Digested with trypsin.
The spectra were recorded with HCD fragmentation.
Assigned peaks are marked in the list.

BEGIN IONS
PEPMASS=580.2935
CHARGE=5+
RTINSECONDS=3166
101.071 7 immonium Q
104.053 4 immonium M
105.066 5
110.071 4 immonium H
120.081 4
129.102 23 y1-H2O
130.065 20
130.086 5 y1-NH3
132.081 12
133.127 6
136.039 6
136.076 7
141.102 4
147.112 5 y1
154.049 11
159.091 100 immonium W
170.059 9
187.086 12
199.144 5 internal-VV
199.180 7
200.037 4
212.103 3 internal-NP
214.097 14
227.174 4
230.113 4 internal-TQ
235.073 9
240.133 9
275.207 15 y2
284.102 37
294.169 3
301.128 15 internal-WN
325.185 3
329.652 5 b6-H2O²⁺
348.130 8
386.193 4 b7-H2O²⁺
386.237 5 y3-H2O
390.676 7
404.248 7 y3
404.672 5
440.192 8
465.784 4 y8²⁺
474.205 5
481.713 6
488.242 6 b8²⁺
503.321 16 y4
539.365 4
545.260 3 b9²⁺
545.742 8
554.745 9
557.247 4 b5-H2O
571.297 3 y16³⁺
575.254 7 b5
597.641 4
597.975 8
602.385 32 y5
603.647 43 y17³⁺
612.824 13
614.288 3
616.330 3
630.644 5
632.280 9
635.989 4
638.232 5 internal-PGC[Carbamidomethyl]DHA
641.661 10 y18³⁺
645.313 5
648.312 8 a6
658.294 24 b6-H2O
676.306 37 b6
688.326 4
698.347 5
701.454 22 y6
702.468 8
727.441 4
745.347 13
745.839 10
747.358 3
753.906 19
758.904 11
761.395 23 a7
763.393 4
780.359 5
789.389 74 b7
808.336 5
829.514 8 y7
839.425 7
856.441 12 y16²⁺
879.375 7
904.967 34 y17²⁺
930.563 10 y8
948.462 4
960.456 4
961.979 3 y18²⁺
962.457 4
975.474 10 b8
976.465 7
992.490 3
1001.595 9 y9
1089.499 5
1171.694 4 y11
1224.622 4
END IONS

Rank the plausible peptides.
MRGETTLWNPGC[Carbamidomethyl]DHAGIATQVVVEKK, 99%

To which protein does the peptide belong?
Valine--tRNA ligase (VARS1, P26640), residues 370 to 395.